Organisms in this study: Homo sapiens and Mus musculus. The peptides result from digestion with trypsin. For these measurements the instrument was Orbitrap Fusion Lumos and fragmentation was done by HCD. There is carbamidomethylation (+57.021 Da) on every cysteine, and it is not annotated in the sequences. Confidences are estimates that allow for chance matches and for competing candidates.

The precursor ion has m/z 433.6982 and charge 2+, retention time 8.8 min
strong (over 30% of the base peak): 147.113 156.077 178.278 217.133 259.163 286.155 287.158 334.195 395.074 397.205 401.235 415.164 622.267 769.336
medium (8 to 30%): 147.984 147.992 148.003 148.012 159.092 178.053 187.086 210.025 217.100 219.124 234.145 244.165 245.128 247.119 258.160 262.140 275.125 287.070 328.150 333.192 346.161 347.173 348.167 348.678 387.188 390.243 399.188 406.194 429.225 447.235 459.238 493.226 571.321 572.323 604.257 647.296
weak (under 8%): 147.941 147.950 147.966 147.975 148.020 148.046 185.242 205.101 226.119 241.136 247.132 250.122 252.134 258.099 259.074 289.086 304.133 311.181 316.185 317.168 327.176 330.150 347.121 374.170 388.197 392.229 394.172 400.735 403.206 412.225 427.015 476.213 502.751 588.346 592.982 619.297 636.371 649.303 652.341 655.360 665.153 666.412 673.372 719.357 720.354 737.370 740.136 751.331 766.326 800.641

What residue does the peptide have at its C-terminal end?
Lysine (K)

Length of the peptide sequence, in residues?
Residue count: 8.

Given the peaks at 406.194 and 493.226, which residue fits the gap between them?
The two peaks differ by 87.032; this matches serine (S), residue mass 87.032.

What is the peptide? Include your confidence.
PFESGSDK
Reliability: confident, 99%
Other contenders: n/a

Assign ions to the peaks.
[(147.113, "y1"), (217.133, "a2"), (245.128, "b2"), (247.119, "y5²⁺"), (262.140, "y2"), (347.121, "int. SGSD"), (374.170, "b3"), (406.194, "y4"), (493.226, "y5"), (604.257, "y6-H2O"), (622.267, "y6"), (751.331, "y7-H2O"), (769.336, "y7")]

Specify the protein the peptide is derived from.
Breast cancer type 2 susceptibility protein (BRCA2, P51587, Homo sapiens), residues 375 to 382.

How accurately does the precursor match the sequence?
Computed m/z 433.6982, giving +0.1 ppm error.

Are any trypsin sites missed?
None present.